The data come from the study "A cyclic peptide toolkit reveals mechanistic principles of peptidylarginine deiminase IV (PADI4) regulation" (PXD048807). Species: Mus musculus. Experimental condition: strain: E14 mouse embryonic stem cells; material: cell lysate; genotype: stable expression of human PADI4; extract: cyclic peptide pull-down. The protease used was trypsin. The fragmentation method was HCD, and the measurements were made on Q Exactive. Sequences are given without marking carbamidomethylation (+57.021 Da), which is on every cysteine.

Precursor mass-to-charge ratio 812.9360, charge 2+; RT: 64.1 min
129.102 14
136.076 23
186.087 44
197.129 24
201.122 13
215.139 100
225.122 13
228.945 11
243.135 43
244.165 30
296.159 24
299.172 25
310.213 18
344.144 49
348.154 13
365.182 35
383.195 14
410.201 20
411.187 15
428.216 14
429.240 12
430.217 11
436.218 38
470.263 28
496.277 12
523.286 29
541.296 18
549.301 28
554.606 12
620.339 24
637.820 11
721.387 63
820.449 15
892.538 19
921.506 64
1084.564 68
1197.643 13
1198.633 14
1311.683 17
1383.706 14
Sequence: EIANLYTVTALAW(+31.99)K - probable, 90%
Precursor error: +4.1 ppm | Matched intensity: 73% | Backbone bonds with an ion: 11 of 13 | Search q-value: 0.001 | Protein: Intraflagellar transport protein 172 homolog (Ift172, Q6VH22) | Location: 282-295 | Stretches of unproven order: E1-I2, W13-K14
Assignments: 129.102 -> y1-18, 136.076 -> Y immonium, 186.087 -> internal AN, 201.122 -> internal TV, 215.139 -> a2, 225.122 -> b2-18, 243.135 -> b2, 296.159 -> b3-18, 299.172 -> internal IAN, 348.154 -> y2-17, 365.182 -> y2, 410.201 -> b4-18, 411.187 -> b4-17, 428.216 -> b4, 436.218 -> y3, 523.286 -> b5-18, 541.296 -> b5, 549.301 -> y4, 620.339 -> y5, 721.387 -> y6, 820.449 -> y7, 921.506 -> y8, 1084.564 -> y9, 1197.643 -> y10, 1311.683 -> y11